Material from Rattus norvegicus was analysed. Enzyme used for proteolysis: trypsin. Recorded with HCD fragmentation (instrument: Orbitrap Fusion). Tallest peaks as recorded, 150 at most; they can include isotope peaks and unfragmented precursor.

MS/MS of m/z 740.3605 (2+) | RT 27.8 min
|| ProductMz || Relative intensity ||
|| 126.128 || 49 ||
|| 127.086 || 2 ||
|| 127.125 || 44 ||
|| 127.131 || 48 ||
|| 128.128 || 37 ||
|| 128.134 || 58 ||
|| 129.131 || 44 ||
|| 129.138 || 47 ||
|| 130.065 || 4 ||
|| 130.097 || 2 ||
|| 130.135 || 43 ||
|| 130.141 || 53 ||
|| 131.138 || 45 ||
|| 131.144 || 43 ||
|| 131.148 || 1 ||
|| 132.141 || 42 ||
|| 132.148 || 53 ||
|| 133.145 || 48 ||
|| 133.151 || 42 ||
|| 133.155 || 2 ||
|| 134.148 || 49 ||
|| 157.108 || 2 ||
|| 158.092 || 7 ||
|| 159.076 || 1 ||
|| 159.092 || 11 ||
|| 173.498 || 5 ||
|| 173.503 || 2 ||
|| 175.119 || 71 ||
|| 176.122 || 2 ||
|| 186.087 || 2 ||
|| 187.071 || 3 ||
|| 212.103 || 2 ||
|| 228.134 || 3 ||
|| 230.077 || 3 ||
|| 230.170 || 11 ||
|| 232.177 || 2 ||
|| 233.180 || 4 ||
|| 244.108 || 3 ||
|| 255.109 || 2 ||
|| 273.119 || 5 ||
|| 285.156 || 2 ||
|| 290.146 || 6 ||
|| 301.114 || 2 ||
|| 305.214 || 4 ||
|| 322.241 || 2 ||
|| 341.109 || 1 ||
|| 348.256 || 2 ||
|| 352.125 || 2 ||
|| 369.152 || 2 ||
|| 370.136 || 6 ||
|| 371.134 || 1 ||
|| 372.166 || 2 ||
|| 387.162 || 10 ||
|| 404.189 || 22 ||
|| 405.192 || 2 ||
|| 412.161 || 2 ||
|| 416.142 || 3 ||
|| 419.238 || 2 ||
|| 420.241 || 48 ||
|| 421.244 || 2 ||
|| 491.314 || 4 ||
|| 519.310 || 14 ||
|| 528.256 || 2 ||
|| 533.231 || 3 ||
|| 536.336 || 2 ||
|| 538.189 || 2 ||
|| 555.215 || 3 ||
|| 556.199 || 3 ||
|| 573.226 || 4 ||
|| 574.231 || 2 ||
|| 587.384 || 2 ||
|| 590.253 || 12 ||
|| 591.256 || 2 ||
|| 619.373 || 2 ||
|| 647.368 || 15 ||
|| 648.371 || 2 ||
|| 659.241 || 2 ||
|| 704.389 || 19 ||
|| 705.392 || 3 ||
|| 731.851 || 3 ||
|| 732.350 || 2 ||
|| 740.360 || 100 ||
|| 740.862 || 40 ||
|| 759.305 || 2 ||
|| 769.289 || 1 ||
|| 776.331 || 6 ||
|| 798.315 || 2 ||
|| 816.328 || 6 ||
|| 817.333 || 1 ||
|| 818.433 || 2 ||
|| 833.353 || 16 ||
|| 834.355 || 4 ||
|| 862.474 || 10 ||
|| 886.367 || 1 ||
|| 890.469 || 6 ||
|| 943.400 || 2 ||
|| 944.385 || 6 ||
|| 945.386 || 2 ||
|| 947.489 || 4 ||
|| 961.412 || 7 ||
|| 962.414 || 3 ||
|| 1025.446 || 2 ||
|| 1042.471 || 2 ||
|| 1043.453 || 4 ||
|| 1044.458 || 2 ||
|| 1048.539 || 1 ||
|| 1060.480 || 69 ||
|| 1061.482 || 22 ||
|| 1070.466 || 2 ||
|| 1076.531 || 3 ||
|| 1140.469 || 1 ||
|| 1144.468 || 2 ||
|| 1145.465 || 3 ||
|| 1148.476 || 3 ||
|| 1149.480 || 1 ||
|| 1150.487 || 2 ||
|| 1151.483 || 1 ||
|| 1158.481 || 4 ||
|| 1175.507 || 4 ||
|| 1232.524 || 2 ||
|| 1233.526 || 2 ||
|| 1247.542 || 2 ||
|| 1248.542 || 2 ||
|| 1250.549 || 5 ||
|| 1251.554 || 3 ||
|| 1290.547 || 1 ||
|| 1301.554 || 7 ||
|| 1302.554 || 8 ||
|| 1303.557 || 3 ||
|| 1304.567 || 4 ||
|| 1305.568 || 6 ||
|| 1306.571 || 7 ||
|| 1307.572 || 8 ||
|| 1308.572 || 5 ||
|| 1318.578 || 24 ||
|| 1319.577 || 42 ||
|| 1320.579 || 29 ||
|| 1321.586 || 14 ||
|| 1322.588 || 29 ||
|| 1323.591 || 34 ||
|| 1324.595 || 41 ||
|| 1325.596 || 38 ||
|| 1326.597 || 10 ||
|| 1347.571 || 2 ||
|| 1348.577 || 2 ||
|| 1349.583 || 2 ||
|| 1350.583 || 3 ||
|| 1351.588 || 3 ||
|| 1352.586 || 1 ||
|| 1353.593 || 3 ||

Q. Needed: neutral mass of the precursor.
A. The expression (m/z − 1.00728) × 2 evaluates to 1478.706 Da.

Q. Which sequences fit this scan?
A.
1. [TMTpro]-DVQGWGENDR - 0.99

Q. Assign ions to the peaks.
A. 126.128 is reporter | 127.125 is reporter | 127.131 is reporter | 128.128 is reporter | 128.134 is reporter | 129.131 is reporter | 129.138 is reporter | 130.135 is reporter | 130.141 is reporter | 131.138 is reporter | 131.144 is reporter | 131.148 is reporter | 132.141 is reporter | 132.148 is reporter | 133.145 is reporter | 133.151 is reporter | 133.155 is reporter | 134.148 is reporter | 157.108 is y1-H2O | 158.092 is y1-NH3 | 159.076 is internal-GE-CO | 159.092 is imm W | 175.119 is y1 | 176.122 is y1 M+1 | 186.087 is internal-QG | 187.071 is internal-GE | 228.134 is internal-VQ | 230.077 is internal-ND | 244.108 is internal-GW | 273.119 is y2-NH3 | 285.156 is internal-VQG | 290.146 is y2 | 301.114 is internal-GEN | 305.214 is tag ion | 372.166 is internal-QGW | 387.162 is y3-NH3 | 404.189 is y3 | 405.192 is y3 M+1 | 416.142 is internal-GEND | 420.241 is b1 | 421.244 is b1 M+1 | 491.314 is a2 | 519.310 is b2 | 533.231 is y4 | 573.226 is y5-NH3 | 574.231 is y5-NH3 M+1 | 590.253 is y5 | 591.256 is y5 M+1 | 619.373 is a3 | 647.368 is b3 | 648.371 is b3 M+1 | 704.389 is b4 | 705.392 is b4 M+1 | 731.851 is parent-NH3^2+ | 732.350 is parent-NH3^2+ M+1 | 740.360 is parent^2+ | 740.862 is parent^2+ M+1 | 759.305 is y6-NH3 | 776.331 is y6 | 816.328 is y7-NH3 | 817.333 is y7-NH3 M+1 | 833.353 is y7 | 834.355 is y7 M+1 | 862.474 is a5 | 890.469 is b5 | 943.400 is y8-H2O | 944.385 is y8-NH3 | 945.386 is y8-NH3 M+1 | 947.489 is b6 | 961.412 is y8 | 962.414 is y8 M+1 | 1042.471 is y9-H2O | 1043.453 is y9-NH3 | 1044.458 is y9-NH3 M+1 | 1048.539 is a7 | 1060.480 is y9 | 1061.482 is y9 M+1 | 1076.531 is b7

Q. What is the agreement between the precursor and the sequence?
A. theoretical_mz=740.3610; error=-0.7 ppm.

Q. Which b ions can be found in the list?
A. b1, b2, b3, b4, b5, b6 and b7.